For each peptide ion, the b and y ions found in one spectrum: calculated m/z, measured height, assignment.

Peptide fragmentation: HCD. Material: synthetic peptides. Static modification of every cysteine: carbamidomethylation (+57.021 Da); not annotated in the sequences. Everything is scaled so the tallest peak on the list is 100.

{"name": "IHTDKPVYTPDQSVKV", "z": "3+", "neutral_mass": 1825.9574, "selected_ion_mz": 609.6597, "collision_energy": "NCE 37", "masses": [118.0863,246.1812,251.1503,345.2496,346.6899,352.1979,386.7136,396.2242,432.2816,437.2375,467.2249,477.7558,560.3402,595.3198,634.3195,675.3672,698.3488,772.4199,791.4410,855.4465,873.4677,954.5043,1036.5310,1055.5520,1135.5994,1232.6521], "heights": [3,40,100,4,4,11,11,2,7,2,8,2,8,8,3,7,1,34,4,1,12,3,6,4,2,7], "annotation": ["y1+","y2+","b2+","y3+","b6++","b3+","y7++","b7++","y4+","y8++","b4+","b8++","y5+","b5+","b11++","y6+","b12++","y7+","b7+","b15++","y8+","b8+","y9+","b9+","y10+","y11+"]}

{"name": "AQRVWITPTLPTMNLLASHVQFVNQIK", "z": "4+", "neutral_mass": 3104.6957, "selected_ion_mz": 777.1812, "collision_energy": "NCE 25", "masses": [147.1128,428.2454,476.7718,502.2984,527.2957,583.8376,635.8488,641.3518,647.3522,685.0469,692.3908,748.4352,751.0804,754.4359,784.7630,805.9543,855.4835,871.4745,876.4938,917.5069,918.5137,921.9984,970.5248,1027.0668,1053.5840,1077.5906,1126.1171,1166.6681,1179.6412,1270.6902], "heights": [3,13,3,3,10,10,3,8,48,8,6,3,26,15,5,8,37,6,5,19,10,6,100,6,10,3,15,19,3,2], "annotation": ["y1+","b7++","b8++","y4+","b9++","b10++","y11++","b5+","y17+++","y18+++","y12++","y6+","y20+++","b6+","y21+++","y14++","b7+","y15++","y7+","y24+++","b16++","y16++","y17++","y18++","b9+","y19++","y20++","b10+","b21++","y11+"]}

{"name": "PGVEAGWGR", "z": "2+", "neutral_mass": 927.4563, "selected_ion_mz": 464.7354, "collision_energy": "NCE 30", "masses": [155.0815,175.1190,232.1404,254.1499,383.1925,418.2197,454.2296,475.2412,546.2783,675.3209,774.3893,831.4108], "heights": [76,8,6,27,16,5,3,34,59,72,32,100], "annotation": ["b2+","y1+","y2+","b3+","b4+","y3+","b5+","y4+","y5+","y6+","y7+","y8+"]}

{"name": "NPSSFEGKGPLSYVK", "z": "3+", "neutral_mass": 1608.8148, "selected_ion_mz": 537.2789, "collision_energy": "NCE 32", "masses": [147.1128,212.1030,246.1812,353.7103,382.2211,446.2686,474.7793,496.2766,539.3006,609.3607,612.8348,656.3508,699.8668,706.4134,748.3932,763.4349,891.5298,948.5513,1077.5939], "heights": [74,31,19,22,19,12,100,34,56,16,59,55,96,22,24,86,8,24,9], "annotation": ["y1+","b2+","y2+","y6++","y7++","y8++","y9++","y4+","y10++","y5+","y11++","y12++","y13++","y6+","y14++","y7+","y8+","y9+","y10+"]}